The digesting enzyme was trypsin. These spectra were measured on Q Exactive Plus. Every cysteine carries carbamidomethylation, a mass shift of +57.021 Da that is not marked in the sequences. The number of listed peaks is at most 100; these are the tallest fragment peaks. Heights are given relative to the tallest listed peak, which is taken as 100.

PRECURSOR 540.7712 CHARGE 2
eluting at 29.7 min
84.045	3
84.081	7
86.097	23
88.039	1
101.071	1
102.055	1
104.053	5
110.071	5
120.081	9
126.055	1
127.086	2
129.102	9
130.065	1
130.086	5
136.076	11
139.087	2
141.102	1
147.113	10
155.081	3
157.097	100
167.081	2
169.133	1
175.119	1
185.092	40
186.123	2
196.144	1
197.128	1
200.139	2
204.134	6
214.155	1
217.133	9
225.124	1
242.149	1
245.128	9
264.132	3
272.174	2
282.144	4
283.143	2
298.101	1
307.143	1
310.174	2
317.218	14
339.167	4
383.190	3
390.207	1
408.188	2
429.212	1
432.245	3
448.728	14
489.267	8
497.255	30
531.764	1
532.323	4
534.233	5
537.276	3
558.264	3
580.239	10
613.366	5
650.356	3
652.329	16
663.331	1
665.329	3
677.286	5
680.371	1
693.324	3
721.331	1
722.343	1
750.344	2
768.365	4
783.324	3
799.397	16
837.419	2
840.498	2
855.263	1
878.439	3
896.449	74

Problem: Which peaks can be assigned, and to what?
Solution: immonium K-NH3 (84.08), immonium L/I (86.10), immonium D (88.04), immonium F (120.08), y1-H2O (129.10), y1-NH3 (130.09), immonium Y (136.08), y1 (147.11), a2 (157.10), b2-H2O (167.08), b2 (185.09), y2-H2O (186.12), y2 (204.13), int. PF-CO (217.13), int. PF (245.13), b3-H2O (264.13), b3 (282.14), y3 (317.22), int. PFY (408.19), b4 (429.21), y4 (432.25), y8++ (448.73), y5 (489.27), y9++ (497.26), precursor-H2O++ (531.76), int. PFYGD (580.24), y6 (652.33), int. PFYGDL (693.32), y7 (799.40), y8-H2O (878.44), y8 (896.45)

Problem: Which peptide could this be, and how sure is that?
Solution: SPPFYGDLGK
Certainty: almost certain, 99%

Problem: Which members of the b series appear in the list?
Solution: b2, b3 and b4.